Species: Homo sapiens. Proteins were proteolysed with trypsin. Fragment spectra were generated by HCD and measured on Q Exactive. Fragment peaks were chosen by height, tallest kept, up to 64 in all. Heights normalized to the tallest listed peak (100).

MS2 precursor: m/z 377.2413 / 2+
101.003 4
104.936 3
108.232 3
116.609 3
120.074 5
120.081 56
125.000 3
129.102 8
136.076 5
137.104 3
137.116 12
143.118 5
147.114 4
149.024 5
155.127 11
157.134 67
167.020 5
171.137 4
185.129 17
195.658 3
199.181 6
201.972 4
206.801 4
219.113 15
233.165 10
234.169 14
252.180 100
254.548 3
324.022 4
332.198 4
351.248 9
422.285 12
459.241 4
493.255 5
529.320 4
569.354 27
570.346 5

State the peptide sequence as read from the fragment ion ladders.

The precursor's neutral mass is 752.468 Da, given m/z 377.2413 and charge 2+.

y ions: C-terminus first, starting mass water plus a proton (19.018):
y1 155.127: +136.109 = K(+8.01)
y2 252.180: +97.053 = P
y3 351.248: +99.068 = V
y4 422.285: +71.037 = A
y5 569.354: +147.069 = F
From: last y ion; to: whole peptide (MH+); difference: 184.12 = perhaps A + L/I (order unknown)

b ladder from the N-terminus, baseline proton = 1.007:
b2 185.129: +184.122 = perhaps A + L/I (order unknown)
b3 332.198: +147.069 = F

The steps fix [gap 184.122]FAVPK(+8.01), where a mass stands for residues that they leave open.

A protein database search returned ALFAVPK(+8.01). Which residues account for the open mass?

AL accounts for the 184.122 gap (calc. 184.121).
Peptide mass: 752.468 Da (calculated).

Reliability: 99%
Assignments:
mz,ion
155.127,y1+
252.180,y2+
351.248,y3+
422.285,y4+
569.354,y5+
185.129,b2+
332.198,b3+
137.116,y1-H2O+
234.169,y2-H2O+
157.134,a2+
219.113,int FA
120.081,F immonium